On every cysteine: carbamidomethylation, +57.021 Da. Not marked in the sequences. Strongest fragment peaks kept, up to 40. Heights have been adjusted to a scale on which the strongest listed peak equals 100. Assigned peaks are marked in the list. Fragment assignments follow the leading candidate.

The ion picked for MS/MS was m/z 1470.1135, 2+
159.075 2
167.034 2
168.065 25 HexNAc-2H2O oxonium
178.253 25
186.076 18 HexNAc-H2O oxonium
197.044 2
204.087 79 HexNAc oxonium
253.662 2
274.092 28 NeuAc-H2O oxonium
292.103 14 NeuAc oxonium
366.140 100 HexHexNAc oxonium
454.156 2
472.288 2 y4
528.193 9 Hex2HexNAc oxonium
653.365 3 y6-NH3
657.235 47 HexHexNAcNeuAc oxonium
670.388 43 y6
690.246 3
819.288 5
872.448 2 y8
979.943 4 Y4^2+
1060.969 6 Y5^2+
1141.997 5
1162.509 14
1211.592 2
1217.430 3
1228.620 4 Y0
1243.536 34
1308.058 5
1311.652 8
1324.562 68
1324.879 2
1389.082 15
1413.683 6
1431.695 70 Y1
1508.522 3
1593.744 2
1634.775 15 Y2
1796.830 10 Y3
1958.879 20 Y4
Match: EN[+1710.5977]ISDPTSPLR (prob. 0.90)
Monoisotopic mass: 2938.2072 Da; Explained intensity: 70%; Precursor neutral mass: 2938.212 Da; Order taken from the database: E1-I3, S4-D5, P6-T7, S8-R11

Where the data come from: The sample material stems from Homo sapiens. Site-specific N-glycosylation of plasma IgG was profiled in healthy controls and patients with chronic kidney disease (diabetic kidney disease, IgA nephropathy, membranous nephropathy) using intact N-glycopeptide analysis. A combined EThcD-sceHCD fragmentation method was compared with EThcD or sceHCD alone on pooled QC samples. The sample: material: blood plasma IgG; clinical group: healthy control. Enzyme: trypsin. For these measurements the instrument was Orbitrap Fusion Lumos and fragmentation was done by HCD.